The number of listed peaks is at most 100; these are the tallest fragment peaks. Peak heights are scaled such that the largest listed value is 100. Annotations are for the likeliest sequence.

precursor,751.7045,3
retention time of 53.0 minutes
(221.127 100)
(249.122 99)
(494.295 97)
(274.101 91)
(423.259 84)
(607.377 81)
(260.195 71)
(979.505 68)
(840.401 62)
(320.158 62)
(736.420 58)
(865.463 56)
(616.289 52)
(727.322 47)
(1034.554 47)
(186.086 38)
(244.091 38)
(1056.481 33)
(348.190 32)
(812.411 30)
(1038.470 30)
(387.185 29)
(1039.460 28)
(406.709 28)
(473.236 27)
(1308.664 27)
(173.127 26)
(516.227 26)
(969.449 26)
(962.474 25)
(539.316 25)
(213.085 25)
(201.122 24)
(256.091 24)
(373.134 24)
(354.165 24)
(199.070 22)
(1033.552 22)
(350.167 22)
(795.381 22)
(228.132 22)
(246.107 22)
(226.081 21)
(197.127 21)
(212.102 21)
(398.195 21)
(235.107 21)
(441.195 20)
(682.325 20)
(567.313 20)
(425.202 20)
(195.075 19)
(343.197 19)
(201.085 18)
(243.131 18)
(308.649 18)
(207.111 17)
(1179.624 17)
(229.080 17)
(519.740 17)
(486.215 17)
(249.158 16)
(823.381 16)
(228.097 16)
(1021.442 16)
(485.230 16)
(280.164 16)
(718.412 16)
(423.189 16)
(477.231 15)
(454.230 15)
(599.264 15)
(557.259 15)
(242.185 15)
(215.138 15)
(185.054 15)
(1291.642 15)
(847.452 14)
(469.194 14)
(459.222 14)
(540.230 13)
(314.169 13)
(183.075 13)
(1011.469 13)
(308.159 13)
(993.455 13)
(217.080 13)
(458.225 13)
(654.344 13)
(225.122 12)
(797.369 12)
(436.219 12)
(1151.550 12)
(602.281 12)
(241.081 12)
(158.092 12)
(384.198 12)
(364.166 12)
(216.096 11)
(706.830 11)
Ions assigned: 242.185 = y_2-H2O+, 246.107 = a_2+, 256.091 = b_2-H2O+, 260.195 = y_2+, 274.101 = b_2+, 314.169 = ELA internal, 348.190 = LAY internal, 373.134 = NEE internal, 387.185 = b_3+, 423.259 = y_3+, 477.231 = ELAY internal, 485.230 = EQLN internal, 486.215 = LNEE internal, 494.295 = y_4+, 516.227 = b_4+, 599.264 = b_5-CH4SO+, 607.377 = y_5+, 718.412 = y_6-H2O+, 727.322 = b_6-CH4SO+, 736.420 = y_6+, 840.401 = b_7-CH4SO+, 847.452 = y_7-H2O+, 865.463 = y_7+, 962.474 = y_8-NH3+, 969.449 = b_8-CH4SO+, 979.505 = y_8+
Candidates:
1. (cam)-TDLEM(ox)QIEQLNEELAYLK - 75%
Measured neutral mass: 2252.092 Da

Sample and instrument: Sample details: genotype: wild type. enzyme=trypsin. Peptides were fragmented with HCD.